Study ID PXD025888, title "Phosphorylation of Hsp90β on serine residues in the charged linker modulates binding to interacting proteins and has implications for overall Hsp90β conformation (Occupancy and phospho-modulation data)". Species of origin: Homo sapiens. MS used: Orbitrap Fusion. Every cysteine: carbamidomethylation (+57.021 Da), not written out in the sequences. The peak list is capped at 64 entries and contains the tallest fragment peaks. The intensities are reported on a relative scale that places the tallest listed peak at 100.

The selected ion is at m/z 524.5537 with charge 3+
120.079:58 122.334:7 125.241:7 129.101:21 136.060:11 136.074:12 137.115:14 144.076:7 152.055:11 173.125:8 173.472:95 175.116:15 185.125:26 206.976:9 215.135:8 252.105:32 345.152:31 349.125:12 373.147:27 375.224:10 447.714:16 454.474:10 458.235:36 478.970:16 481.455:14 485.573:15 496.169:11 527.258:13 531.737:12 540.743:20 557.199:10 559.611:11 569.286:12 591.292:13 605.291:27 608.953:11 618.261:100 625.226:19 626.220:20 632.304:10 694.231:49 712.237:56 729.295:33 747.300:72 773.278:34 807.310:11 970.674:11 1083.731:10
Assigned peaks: y1 +R(+10) 185.125 | y2 +C 345.152 | y3 +L 458.235 | y4 +C 618.261 | y5 +E 747.300 | y11^2+ 729.295 | b2 +NH 252.105 | b4 +DE 496.169 | b6 +ES 712.237 | b3-H2O 349.125 | b6-H2O 694.231 | b7-H2O 807.310
Top candidate: NHDEESLECLCR(+10) [99%]
Modified residues: a heavy SILAC label on R12
Formula: C54[13C]6H96N16[15N]4O25S2
Calculated monoisotopic mass: 1570.6380 Da
Precursor mass error: +0.8 ppm
Share of listed intensity explained: 43%
Bonds covered: 9 of 11
Observed mass: 1570.639 Da